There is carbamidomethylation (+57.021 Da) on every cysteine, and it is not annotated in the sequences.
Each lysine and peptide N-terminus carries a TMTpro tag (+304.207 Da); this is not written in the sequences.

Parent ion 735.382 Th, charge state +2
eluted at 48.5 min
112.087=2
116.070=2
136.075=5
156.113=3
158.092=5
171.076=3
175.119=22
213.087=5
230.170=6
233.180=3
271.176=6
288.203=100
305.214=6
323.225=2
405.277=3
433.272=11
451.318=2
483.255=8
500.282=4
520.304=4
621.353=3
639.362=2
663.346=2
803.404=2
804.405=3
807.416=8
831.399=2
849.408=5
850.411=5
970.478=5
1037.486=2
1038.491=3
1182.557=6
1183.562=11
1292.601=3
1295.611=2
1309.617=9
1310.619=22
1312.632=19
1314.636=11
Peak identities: 175.119 is y1+ +R, 288.203 is y2+ +L, 500.282 is y4+ +PD, 663.346 is y5+ +Y, 849.408 is y7+ +N(+0.98)A, 1037.486 is y9+ +ST, 433.272 is b1+ +Q, 520.304 is b2+ +S, 621.353 is b3+ +T, 807.416 is b5+ +N(+0.98)A, 970.478 is b6+ +Y, 1182.557 is b8+ +PD, 158.092 is y1-NH3+, 271.176 is y2-NH3+, 483.255 is y4-NH3+, 831.399 is y7-H2O+, 405.277 is a1+, 213.087 is int. PD, 112.087 is R-NH3 immonium, 136.075 is Y immonium, 305.214 is cleaved tag, 850.411 is y7+ isotope, 1038.491 is y9+ isotope
Proposed peptide: QSTN(+0.98)AYPDLR
Confidence: 0.95
Other possibilities: none
PTMs: deamidation on N4
Molecular formula: C57[13C]7H101N15[15N]2O22
Calculated monoisotopic mass: 1468.7483 Da
Bonds covered: 7 of 9
Taxon: Homo sapiens
Measured neutral mass: 1468.749 Da
Order not shown by the fragments: N4-A5, P7-D8

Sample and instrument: Derived from Homo sapiens. Protein cleavage by trypsin. Spectra from Orbitrap Exploris 480, fragmentation method HCD.